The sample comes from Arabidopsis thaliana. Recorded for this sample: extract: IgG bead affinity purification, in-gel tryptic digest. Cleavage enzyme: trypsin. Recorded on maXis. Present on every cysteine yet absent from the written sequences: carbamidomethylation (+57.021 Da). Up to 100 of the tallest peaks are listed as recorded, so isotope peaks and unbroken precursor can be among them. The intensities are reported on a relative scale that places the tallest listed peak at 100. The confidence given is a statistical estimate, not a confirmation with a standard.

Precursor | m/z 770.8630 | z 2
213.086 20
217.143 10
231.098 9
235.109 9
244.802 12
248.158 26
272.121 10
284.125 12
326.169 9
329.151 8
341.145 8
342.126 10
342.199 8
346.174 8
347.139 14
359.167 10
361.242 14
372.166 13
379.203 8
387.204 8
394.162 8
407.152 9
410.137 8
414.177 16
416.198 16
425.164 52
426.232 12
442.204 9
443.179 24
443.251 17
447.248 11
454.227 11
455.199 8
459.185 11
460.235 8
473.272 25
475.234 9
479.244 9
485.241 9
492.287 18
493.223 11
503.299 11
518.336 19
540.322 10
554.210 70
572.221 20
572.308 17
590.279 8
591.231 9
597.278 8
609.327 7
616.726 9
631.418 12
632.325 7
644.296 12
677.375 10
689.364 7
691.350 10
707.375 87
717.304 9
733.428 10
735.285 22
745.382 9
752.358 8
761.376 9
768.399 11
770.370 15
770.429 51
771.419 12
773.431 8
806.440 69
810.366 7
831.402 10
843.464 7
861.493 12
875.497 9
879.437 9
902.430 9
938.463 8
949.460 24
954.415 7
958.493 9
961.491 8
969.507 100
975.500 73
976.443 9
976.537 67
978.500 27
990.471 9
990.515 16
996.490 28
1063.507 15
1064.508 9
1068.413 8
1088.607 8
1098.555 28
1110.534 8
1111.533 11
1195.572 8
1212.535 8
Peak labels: 248.158 is y(2) +TK, 361.242 is y(3) +L, 492.287 is y(4) +M, 707.375 is y(6) +SQ, 806.440 is y(7) +V, 969.507 is y(8) +Y, 1098.555 is y(9) +E, 213.086 is b(2) +(-17.03)-QT, 342.126 is b(3) +E, 443.179 is b(4) +T, 572.221 is b(5) +E, 735.285 is b(6) +Y, 689.364 is y(6)-H2O, 425.164 is b(4)-H2O, 554.210 is b(5)-H2O, 347.139 is internal-SQM, 394.162 is internal-TEY
Proposed peptide: (-17.03)-QTETEYVSQMLTK
Conf.: 99%
Mass error: -0.8 ppm; Matched intensity: 36%; Observed mass: 1539.711 Da